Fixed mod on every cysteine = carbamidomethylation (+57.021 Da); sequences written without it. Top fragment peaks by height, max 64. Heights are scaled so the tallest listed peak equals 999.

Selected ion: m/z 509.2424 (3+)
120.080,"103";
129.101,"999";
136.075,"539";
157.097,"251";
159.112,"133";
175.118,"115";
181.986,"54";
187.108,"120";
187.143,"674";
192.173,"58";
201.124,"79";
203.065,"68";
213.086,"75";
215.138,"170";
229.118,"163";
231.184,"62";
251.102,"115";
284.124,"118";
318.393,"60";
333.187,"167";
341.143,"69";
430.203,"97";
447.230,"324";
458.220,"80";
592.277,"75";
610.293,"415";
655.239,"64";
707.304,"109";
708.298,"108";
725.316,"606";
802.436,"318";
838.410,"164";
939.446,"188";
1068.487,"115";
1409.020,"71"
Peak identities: 175.12 = y1, 333.19 = y3, 447.23 = y4, 610.29 = y5, 725.32 = y6, 838.41 = y7, 939.45 = y8, 1068.49 = y9, 157.10 = b2, 458.22 = b5, 430.20 = y4-NH3, 592.28 = y5-H2O, 707.30 = y6-H2O, 708.30 = y6-NH3, 341.14 = b4-H2O, 129.10 = a2, 159.11 = internal SV-CO, 187.11 = internal SV, 187.14 = internal TL-CO, 201.12 = internal VE-CO, 203.07 = internal DS, 215.14 = internal TL, 229.12 = internal VE, 136.08 = immonium Y
Call: GVDSVETLDYNTGR (prob. 99%)
Elemental formula: C63H100N18O26
Calculated mass: 1524.7056 Da
Mass error: -0.2 ppm
Explained intensity: 84%
Bond coverage: 9 of 13
Observed mass: 1524.705 Da
Order not shown by the fragments: G1-V2, D3-V5, T12-G13

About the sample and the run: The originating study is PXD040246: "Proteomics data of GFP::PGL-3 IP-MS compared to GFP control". The sample derives from Caenorhabditis elegans. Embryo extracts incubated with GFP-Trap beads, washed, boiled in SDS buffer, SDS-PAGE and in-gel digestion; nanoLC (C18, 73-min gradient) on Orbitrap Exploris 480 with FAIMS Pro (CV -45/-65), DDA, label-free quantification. The sample: material: embryos; treatment: heat stress (26 °C); extract: GFP-Trap immunoprecipitation. Proteins were subjected to digestion with trypsin. How were the spectra acquired? On Orbitrap Exploris 480, using HCD.